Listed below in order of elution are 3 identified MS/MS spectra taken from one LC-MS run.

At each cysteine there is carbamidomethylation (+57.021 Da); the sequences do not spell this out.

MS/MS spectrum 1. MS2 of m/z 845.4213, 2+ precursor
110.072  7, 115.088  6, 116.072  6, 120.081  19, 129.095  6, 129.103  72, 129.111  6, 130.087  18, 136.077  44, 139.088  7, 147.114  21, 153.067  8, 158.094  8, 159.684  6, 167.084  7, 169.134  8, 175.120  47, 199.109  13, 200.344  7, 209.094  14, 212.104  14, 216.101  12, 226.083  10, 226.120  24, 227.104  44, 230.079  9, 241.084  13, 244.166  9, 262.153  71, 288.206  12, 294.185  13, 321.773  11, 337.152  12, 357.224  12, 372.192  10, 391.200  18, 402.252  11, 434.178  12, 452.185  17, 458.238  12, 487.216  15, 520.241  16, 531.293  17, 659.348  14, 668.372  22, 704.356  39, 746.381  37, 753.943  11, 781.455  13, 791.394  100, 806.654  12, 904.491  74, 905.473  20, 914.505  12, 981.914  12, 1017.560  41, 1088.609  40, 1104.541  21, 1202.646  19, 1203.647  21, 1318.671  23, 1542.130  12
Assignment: NEKDN[Deamidated]ALLSAIEESR (99%)
PTMs: deamidation on N5
Protein match: Nuclear pore complex protein Nup93 (NUP93, Q8N1F7)
Protein positions: 104-118
Interpreted peaks: {"y1-NH3": 158.09, "y1": 175.12, "a2": 216.10, "b2-H2O": 226.08, "y2": 262.15, "b3": 372.19, "y3": 391.20, "b4": 487.22, "y4": 520.24, "y6": 704.36, "y7": 791.39, "y8": 904.49, "y9": 1017.56, "y10": 1088.61, "y11": 1203.65, "y12": 1318.67}

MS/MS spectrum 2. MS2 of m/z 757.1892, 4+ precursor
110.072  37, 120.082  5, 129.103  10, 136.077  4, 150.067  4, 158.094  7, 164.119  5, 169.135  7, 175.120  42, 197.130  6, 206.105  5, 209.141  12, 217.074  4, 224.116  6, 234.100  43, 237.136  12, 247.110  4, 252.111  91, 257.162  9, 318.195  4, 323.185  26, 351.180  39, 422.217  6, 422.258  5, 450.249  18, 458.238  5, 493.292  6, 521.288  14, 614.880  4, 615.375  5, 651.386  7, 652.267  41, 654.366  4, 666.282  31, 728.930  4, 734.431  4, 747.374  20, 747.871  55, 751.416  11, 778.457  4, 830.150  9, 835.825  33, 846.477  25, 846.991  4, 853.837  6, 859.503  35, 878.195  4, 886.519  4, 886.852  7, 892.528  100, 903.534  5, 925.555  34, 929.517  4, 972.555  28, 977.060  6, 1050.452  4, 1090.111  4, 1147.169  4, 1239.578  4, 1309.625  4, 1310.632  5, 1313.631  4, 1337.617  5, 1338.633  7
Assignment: GGHVVAPVLSRFLHNSILRPSLQASTLR (90%)
PTMs: none
Protein match: Glutathione hydrolase 5 proenzyme (GGT5, P36269)
Protein positions: 172-199
Interpreted peaks: {"H immonium": 110.07, "F immonium": 120.08, "y1-NH3": 158.09, "internal-PV-CO": 169.14, "y1": 175.12, "internal-PV": 197.13, "internal-HV-CO": 209.14, "a3": 224.12, "b3-H2O": 234.10, "internal-HV": 237.14, "b3": 252.11, "a4": 323.19, "b4": 351.18, "a5": 422.26, "b5": 450.25, "a6": 493.29, "b6": 521.29, "y14 2+": 778.46, "y22 3+": 835.83, "y15 2+": 846.99, "y23 3+": 859.50, "y24 3+": 892.53, "y16 2+": 903.53, "y25 3+": 925.56, "y9": 972.56, "y17 2+": 977.06, "y19-NH3 2+": 1090.11}

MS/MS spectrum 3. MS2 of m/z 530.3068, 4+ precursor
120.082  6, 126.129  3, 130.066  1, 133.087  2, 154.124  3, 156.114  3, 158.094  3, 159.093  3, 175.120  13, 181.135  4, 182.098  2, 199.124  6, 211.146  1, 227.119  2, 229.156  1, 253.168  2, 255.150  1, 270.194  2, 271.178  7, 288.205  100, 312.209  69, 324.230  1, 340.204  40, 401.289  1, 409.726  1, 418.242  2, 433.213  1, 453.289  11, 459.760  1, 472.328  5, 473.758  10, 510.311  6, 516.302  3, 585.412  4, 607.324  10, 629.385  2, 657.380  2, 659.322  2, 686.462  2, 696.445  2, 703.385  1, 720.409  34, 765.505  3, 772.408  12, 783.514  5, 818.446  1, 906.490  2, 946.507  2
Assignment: HGRLPWAQLFQ[Deamidated]PTIALLR (95%)
PTMs: deamidation on Q11
Protein match: Glutathione hydrolase 5 proenzyme (GGT5, P36269)
Protein positions: 154-171
Interpreted peaks: {"F immonium": 120.08, "y1-NH3": 158.09, "W immonium": 159.09, "y1": 175.12, "internal-LP": 211.15, "y2-H2O": 270.19, "y2-NH3": 271.18, "y2": 288.21, "y3": 401.29, "b7 2+": 409.73, "y4": 472.33, "b8 2+": 473.76, "y5": 585.41, "y6": 686.46, "y7-H2O": 765.51, "y7": 783.51, "b7": 818.45, "b8": 946.51}

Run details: Source species: Homo sapiens. The proteins underwent trypsin digestion. Tandem mass spectra were obtained by HCD.